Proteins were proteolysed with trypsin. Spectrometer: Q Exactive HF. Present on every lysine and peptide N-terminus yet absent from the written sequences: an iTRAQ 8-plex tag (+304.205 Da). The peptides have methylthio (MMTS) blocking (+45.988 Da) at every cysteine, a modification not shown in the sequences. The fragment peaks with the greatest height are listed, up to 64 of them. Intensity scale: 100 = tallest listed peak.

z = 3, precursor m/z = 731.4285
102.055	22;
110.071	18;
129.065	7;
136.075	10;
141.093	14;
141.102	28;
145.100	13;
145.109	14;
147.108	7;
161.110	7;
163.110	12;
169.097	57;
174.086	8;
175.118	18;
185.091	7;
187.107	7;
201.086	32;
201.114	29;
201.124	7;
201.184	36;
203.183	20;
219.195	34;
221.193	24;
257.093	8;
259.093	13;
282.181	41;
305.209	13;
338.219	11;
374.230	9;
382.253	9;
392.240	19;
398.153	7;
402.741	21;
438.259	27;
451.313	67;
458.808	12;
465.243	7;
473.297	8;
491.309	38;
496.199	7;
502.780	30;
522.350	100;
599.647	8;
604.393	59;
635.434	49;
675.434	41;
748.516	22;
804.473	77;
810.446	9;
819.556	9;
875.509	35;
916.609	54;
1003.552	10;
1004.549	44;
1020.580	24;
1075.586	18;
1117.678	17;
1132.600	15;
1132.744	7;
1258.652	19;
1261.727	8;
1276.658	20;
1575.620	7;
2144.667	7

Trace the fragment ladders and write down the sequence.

The precursor at m/z 731.4285 with charge 3+ has a neutral mass of 2191.264 Da.

y ladder, starting at 19.018 for water plus a proton, read from the C-terminus:
y1 451.313: +432.295 = K(+304.21)
y2 522.350: +71.037 = A
y3 635.434: +113.084 = L/I
y4 748.516: +113.082 = L/I
y5 819.556: +71.040 = A
y6 916.609: +97.053 = P
y(n) 1117.678: +201.069 = a gap, perhaps N + S
What remains between the final y ion and the whole peptide (MH+)? 1074.59 = a gap that this step does not resolve

With a proton (1.007) as the starting point, the b ladder from the N-terminus reads:
b1 392.240: +391.233 = S with the terminal +304.21
b2 491.309: +99.069 = V
b3 604.393: +113.084 = L/I
b4 675.434: +71.041 = A
b5 804.473: +129.039 = E
b6 875.509: +71.036 = A
b7 1004.549: +129.040 = E
b8 1075.586: +71.037 = A
b9 1132.600: +57.014 = G
b11 1276.658: +144.058 = a gap, perhaps G + S

Partial sequence: SVLAEAEAG<gap 144.058>PALLAK. Read L as L or I.

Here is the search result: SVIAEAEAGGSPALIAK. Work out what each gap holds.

The gap of 144.058 is GS, calculated 144.053.
Total: 2191.267 Da calculated, 2191.264 Da from the precursor.

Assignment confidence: 99%
Ions assigned: 102.055 (immonium E); 129.065 (int AG); 141.102 (int PA-CO); 169.097 (int PA); 185.091 (int SP); 201.086 (int AE); 282.181 (int PAL); 305.209 (whole tag); 392.240 (b1); 451.313 (y1); 458.808 (y6++); 473.297 (b2-H2O); 491.309 (b2); 522.350 (y2); 604.393 (b3); 635.434 (y3); 675.434 (b4); 748.516 (y4); 804.473 (b5); 819.556 (y5); 875.509 (b6); 916.609 (y6); 1004.549 (b7); 1075.586 (b8); 1117.678 (y9); 1132.600 (b9); 1258.652 (b11-H2O); 1276.658 (b11)